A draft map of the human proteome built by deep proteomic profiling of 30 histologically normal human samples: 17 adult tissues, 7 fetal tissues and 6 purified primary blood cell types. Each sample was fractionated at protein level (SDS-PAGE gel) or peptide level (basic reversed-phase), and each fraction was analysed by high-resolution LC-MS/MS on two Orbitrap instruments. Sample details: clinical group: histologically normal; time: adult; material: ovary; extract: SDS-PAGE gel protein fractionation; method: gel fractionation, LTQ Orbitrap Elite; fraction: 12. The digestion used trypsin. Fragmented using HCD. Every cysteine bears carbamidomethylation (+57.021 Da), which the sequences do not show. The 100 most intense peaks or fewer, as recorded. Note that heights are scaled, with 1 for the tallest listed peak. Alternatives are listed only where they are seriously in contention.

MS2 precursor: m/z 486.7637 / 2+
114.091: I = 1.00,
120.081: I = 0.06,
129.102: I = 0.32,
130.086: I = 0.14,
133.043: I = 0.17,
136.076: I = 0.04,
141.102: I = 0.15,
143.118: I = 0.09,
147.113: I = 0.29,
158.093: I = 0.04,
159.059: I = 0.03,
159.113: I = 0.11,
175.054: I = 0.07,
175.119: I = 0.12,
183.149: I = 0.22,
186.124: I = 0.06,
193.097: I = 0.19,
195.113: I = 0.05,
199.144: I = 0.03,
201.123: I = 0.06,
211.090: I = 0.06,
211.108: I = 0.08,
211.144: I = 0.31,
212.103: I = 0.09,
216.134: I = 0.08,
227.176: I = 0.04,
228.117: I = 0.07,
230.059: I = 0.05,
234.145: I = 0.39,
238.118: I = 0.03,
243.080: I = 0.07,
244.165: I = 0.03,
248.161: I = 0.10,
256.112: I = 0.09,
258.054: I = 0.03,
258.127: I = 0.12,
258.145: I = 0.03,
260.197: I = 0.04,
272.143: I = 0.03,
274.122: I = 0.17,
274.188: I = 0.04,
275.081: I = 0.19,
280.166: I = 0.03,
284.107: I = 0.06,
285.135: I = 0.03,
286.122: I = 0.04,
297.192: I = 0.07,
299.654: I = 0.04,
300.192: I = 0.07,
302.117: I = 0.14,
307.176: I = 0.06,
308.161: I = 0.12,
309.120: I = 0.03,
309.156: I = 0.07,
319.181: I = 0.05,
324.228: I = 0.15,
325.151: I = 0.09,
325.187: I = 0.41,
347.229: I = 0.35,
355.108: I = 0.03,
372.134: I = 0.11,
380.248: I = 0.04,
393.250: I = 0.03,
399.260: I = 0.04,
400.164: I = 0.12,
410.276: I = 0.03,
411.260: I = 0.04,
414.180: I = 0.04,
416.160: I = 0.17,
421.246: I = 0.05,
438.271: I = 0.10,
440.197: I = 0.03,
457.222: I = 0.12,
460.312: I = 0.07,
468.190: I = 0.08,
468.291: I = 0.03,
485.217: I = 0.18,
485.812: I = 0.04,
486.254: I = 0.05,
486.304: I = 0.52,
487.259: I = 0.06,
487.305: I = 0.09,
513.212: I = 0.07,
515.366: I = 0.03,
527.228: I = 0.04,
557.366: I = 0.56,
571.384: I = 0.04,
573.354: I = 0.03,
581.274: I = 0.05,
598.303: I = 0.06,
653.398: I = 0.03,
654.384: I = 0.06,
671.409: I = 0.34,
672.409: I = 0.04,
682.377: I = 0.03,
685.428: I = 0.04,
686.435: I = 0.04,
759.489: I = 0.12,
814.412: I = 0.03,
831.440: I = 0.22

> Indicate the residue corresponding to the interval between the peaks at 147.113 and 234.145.
The observed gap, 87.032, agrees with the residue mass of serine (S), 87.032.

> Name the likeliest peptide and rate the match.
[+42.0106]-VCNPIISK
Confidence in the match: secure, 99%

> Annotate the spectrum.
a1	114.091
y1-18	129.102
y1-17	130.086
imm. C(cam)	133.043
y1	147.113
PI-28 internal	183.149
IS internal	201.123
PI internal	211.144
NP internal	212.103
y2-18	216.134
II internal	227.176
y2	234.145
a2	274.122
CN internal	275.081
b2-18	284.107
b2	302.117
PII internal	324.228
NPI internal	325.187
y3	347.229
CNP internal	372.134
PIIS internal	411.260
b3	416.160
NPII internal	438.271
y4	460.312
a4	485.217
b4	513.212
y5	557.366
y6-18	653.398
y6-17	654.384
y6	671.409
y6 iso1	672.409
y7-17	814.412
y7	831.440

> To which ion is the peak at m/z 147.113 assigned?
That's y1 at m/z 147.113, in other words the last residue (K), charge 1+.

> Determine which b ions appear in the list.
b2, b3 and b4.

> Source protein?
Heat shock-related 70 kDa protein 2 (HSPA2, P54652), residues 605 to 612.

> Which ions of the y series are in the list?
y1, y2, y3, y4, y5, y6 and y7.